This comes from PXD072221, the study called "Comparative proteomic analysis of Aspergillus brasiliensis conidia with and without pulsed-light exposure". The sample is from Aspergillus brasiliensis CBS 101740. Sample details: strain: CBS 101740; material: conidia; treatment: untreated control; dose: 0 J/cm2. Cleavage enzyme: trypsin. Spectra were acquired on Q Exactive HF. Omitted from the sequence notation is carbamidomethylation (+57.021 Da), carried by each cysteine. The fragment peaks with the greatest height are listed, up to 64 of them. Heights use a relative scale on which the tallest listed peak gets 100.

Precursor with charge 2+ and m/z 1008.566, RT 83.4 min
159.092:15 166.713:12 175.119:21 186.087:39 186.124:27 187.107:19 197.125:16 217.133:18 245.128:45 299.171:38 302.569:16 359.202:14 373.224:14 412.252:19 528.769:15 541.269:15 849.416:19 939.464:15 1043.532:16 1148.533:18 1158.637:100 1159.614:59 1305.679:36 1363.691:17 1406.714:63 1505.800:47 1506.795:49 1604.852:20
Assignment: GQILVVTFPLVGNYGVPSR
Assignment confidence: 0.99
Mods: none | Bond coverage: 10 of 18 | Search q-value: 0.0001 | Protein's organism: Aspergillus brasiliensis | Observed mass: 2015.117 Da | Order taken from the database: G1-Q2, P9-V11, G12-V16, P17-S18
Identified fragments:
175.119: y1 +R
359.202: y3 +PS
849.416: y8
1158.637: y11 +PLV
1305.679: y12 +F
1406.714: y13 +T
1505.800: y14 +V
1604.852: y15 +V
186.087: b2 +GQ
299.171: b3 +I
412.252: b4 +L
245.128: y2-NH3
1506.795: y14 iso1